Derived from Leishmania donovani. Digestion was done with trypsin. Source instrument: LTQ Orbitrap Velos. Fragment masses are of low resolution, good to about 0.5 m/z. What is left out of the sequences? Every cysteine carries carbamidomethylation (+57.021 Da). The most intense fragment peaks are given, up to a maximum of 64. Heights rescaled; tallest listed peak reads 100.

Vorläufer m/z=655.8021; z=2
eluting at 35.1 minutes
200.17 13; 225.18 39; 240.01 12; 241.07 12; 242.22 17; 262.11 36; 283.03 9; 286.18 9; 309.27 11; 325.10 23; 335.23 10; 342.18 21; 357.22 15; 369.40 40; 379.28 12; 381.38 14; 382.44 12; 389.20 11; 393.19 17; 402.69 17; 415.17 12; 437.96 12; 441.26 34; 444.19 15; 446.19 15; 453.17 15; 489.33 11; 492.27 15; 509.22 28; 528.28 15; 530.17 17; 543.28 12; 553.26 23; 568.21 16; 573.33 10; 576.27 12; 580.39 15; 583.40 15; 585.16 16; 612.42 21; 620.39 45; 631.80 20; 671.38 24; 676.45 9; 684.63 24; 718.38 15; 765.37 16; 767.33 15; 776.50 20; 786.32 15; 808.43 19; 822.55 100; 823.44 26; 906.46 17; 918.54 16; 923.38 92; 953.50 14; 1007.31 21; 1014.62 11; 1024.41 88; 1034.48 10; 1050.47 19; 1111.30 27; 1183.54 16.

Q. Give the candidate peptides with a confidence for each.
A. AGASTTGGDTVMDK - 0.99

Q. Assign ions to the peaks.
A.
ion	m/z
y8	822.55
y9	923.38
y10	1024.41
y13^2	620.39
y2	262.11
y8 13C	823.44
y3	393.19
y7	765.37
b8-H2O	585.16
y4	492.27
b9	718.38
b7-H2O	528.28
b3	200.17
y5-NH3	576.27
b6	489.33

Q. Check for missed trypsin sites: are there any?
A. None.